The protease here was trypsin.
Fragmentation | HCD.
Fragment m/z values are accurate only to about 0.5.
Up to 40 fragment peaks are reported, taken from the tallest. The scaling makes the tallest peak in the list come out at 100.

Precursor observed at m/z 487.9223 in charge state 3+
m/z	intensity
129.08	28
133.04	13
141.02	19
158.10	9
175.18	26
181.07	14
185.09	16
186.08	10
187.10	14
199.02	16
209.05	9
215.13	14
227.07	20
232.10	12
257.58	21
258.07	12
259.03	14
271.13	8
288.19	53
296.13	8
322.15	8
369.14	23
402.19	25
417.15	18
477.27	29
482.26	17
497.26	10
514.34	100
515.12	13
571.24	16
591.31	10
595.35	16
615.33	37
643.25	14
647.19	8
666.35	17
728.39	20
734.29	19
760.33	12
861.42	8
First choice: [Carbamidomethyl]-KFSGPC[Carbamidomethyl]ITPEIR (fair)
Precursor neutral mass: 1460.745 Da
Labelled peaks:
175.18,y1
288.19,y2
417.15,y3
514.34,y4
615.33,y5
728.39,y6
477.27,b4
734.29,b6
271.13,y2-NH3
497.26,y4-NH3
402.19,b3-H2O
158.10,a1 or y1-NH3